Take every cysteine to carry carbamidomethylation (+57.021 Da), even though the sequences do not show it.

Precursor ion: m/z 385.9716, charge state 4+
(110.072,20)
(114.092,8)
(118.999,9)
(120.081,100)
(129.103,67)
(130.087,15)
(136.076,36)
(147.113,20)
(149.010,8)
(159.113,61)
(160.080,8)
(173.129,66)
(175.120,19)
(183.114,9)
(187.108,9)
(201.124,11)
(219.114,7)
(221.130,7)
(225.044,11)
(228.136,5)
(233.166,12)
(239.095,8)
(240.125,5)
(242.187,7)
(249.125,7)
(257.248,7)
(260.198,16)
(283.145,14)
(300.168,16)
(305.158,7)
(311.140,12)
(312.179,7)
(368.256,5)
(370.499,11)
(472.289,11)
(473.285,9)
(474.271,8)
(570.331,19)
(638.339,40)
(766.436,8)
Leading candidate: SVLNTFIKPTGAHR 0.90
Elemental formula: C69H113N21O19 | Calculated monoisotopic mass: 1539.8522 Da | Mass error: +3.3 ppm | Bonds covered: 5 of 13 | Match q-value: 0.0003 | Residues whose order the peaks leave open: S1-V2, L3-I7, P9-A12
Interpreted peaks: 120.081 (imm. F), 159.113 (a2), 638.339 (y6), 110.072 (imm. H), 175.120 (y1), 187.108 (b2), 766.436 (y7), 312.179 (y2)

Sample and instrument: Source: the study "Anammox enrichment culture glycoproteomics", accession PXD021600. Species in the dataset: Candidatus Kuenenia stuttgartensis and Candidatus Brocadia sapporoensis. The proteins had been digested by trypsin. Note that the data were acquired on Q Exactive with HCD fragmentation.